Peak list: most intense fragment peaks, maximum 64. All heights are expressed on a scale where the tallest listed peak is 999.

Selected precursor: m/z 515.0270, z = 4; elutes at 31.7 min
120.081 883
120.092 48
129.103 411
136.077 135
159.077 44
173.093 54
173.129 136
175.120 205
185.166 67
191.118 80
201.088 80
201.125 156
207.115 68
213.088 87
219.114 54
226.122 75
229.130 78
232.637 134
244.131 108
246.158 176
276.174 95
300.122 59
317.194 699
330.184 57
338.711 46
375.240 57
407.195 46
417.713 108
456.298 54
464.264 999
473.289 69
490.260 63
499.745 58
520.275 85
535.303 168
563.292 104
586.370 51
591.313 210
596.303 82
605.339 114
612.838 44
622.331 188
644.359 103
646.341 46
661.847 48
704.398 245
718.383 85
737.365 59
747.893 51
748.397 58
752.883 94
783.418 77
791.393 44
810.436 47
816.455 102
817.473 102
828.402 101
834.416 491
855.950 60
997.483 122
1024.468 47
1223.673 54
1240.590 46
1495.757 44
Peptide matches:
- LSFKEVIDKYPDSAFAAR (confidence 99%)
Theoretical neutral mass: 2056.0629 Da
Share of listed intensity explained: 72%
Matched peaks: 175.12 y1; 246.16 y2; 317.19 y3; 464.26 y4; 232.64 y4²⁺; 535.30 y5; 622.33 y6; 737.37 y7; 834.42 y8; 417.71 y8²⁺; 997.48 y9; 563.29 y10²⁺; 1240.59 y11; 791.39 y14²⁺; 201.13 b2; 605.34 b5; 704.40 b6; 817.47 b7; 1223.67 b10; 718.38 b12²⁺; 229.13 y2-NH3; 330.18 b3-H2O; 752.88 b13-H2O²⁺; 173.13 a2; 159.08 internal SA; 191.12 internal AF-CO; 213.09 internal PD; 219.11 internal AF; 244.13 internal DK; 276.17 internal FK; 300.12 internal PDS; 407.20 internal DKY; 120.08 imm(F); 136.08 imm(Y)

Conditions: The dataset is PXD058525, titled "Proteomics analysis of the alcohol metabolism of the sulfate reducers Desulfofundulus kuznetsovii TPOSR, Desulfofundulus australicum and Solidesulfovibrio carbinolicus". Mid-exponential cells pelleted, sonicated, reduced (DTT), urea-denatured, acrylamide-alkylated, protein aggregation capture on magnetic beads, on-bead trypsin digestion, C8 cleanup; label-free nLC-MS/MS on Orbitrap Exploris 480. Sample conditions: material: cells; genotype: wild type; treatment: electron donor: methanol; dose: 20 mM; medium: sulfate basal medium with cobalt and vitamin B12; time: mid-exponential phase. Digested with trypsin. The peptide ions were fragmented by HCD; the mass spectrometer was Orbitrap Exploris 480.